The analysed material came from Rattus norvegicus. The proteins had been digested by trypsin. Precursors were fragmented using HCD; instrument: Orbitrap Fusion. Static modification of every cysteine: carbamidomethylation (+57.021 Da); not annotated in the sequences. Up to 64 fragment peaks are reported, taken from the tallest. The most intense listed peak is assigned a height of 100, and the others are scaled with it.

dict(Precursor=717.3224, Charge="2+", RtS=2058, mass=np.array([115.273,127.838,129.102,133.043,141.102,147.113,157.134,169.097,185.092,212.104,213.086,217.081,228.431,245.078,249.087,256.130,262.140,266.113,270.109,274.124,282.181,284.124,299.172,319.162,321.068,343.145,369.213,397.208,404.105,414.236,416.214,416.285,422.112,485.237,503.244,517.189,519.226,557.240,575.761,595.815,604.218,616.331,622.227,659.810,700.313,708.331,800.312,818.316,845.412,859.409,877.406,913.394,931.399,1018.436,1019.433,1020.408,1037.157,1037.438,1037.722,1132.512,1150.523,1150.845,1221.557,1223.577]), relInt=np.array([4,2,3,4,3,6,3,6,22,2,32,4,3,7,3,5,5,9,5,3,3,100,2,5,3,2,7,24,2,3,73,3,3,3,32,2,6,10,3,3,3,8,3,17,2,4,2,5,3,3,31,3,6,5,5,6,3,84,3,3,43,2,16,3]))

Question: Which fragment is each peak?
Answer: y1+ (147.113) | y2+ (262.140) | y3+ (319.162) | y4+ (416.214) | y5+ (503.244) | y6+ (616.331) | y8+ (877.406) | y9+ (1037.438) | y9++ (519.226) | y10+ (1150.523) | y10++ (575.761) | y11+ (1221.557) | y12++ (659.810) | b2+ (213.086) | b3+ (284.124) | b4+ (397.208) | b5+ (557.240) | b7+ (818.316) | b8+ (931.399) | b9+ (1018.436) | y1-H2O+ (129.102) | y5-H2O+ (485.237) | y9-H2O+ (1019.433) | y9-NH3+ (1020.408) | y10-H2O+ (1132.512) | b3-H2O+ (266.113) | b7-H2O+ (800.312) | b8-H2O+ (913.394) | a2+ (185.092) | a3+ (256.130) | a4+ (369.213) | PA-CO internal (141.102) | PA internal (169.097) | PGD internal (270.109) | LC internal (274.124) | PAL internal (282.181) | CC internal (321.068) | imm. C(cam) (133.043)

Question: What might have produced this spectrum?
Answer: DPALCCTLSPGDK (99%)

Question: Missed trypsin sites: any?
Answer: No, none.

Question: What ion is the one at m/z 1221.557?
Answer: m/z 1221.557 is assigned as y11+, that is, the last 11 residues (ALCCTLSPGDK), charge 1+.

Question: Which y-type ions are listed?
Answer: y1, y2, y3, y4, y5, y6, y8, y9, y10, y11 and y12.